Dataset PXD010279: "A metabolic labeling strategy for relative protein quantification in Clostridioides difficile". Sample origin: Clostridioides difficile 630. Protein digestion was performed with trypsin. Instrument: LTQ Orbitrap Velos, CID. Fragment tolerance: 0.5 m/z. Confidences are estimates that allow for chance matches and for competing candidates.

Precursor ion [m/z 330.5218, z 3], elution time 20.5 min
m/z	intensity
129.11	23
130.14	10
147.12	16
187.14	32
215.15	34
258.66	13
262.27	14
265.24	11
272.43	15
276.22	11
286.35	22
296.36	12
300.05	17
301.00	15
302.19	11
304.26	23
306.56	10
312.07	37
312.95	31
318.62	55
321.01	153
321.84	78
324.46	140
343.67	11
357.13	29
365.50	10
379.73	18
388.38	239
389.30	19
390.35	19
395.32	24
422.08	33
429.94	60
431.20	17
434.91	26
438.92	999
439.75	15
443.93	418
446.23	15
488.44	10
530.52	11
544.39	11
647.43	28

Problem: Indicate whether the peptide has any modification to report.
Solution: No, nothing to report.

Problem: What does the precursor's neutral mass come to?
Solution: 988.544 Da [(m/z − 1.00728) × 3].

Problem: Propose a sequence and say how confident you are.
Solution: LTKEELEK 0.99

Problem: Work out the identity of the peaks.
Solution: 438.92 y7++, 388.38 y6++, 324.46 y5++, 429.94 y7-H2O++, 215.15 b2+, 187.14 a2+, 647.43 y5+, 129.11 y1-H2O+

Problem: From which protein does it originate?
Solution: Aminotransferase (aspC, Q18CJ7), residues 150 to 157.

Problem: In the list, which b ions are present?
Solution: b2.